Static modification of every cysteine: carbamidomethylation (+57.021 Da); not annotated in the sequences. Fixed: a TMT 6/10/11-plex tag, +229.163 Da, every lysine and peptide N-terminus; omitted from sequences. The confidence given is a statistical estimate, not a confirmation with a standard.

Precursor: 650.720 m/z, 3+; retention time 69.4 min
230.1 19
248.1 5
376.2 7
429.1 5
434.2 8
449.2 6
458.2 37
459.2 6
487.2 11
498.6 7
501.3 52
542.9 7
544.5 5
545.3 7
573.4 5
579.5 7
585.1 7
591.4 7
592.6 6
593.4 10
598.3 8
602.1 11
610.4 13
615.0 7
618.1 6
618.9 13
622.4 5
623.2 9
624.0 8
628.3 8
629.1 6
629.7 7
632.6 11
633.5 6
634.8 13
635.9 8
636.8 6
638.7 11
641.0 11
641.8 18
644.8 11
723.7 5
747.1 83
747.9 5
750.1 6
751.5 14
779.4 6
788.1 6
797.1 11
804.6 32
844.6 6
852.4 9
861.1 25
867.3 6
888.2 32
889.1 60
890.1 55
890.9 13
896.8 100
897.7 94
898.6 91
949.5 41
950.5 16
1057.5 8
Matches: {"IDSVKPSSSSQK": 0.99}
Modified residues: only the fixed ones; Theoretical neutral mass: 1949.1402 Da; Backbone bonds with an ion: 8 of 11; Organism: Mus musculus; Measured neutral mass: 1949.138 Da; Order taken from the database: V4-K5, S10-Q11
Ion assignments:
230.1 19 n/a
248.1 5 n/a
376.2 7 y1
429.1 5 n/a
434.2 8 n/a
449.2 6 n/a
458.2 37 b2
459.2 6 b2 iso1
487.2 11 y2-NH3
498.6 7 n/a
501.3 52 b5(2+)
542.9 7 n/a
544.5 5 n/a
545.3 7 b3
573.4 5 n/a
579.5 7 n/a
585.1 7 n/a
591.4 7 y3
592.6 6 n/a
593.4 10 b7(2+)
598.3 8 n/a
602.1 11 n/a
610.4 13 n/a
615.0 7 n/a
618.1 6 n/a
618.9 13 n/a
622.4 5 n/a
623.2 9 n/a
624.0 8 n/a
628.3 8 n/a
629.1 6 n/a
629.7 7 n/a
632.6 11 n/a
633.5 6 n/a
634.8 13 n/a
635.9 8 n/a
636.8 6 n/a
638.7 11 n/a
641.0 11 n/a
641.8 18 n/a
644.8 11 n/a
723.7 5 n/a
747.1 83 y10(2+)
747.9 5 n/a
750.1 6 n/a
751.5 14 n/a
779.4 6 n/a
788.1 6 b11(2+)
797.1 11 n/a
804.6 32 y11(2+)
844.6 6 n/a
852.4 9 y6
861.1 25 n/a
867.3 6 n/a
888.2 32 n/a
889.1 60 n/a
890.1 55 n/a
890.9 13 n/a
896.8 100 n/a
897.7 94 n/a
898.6 91 n/a
949.5 41 y7
950.5 16 y7 iso1
1057.5 8 n/a

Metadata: Source organism: Mus musculus. Proteolysis was carried out with trypsin. Note that the data were acquired on Orbitrap Fusion Lumos with CID fragmentation. Fragment tolerance: 0.5 m/z.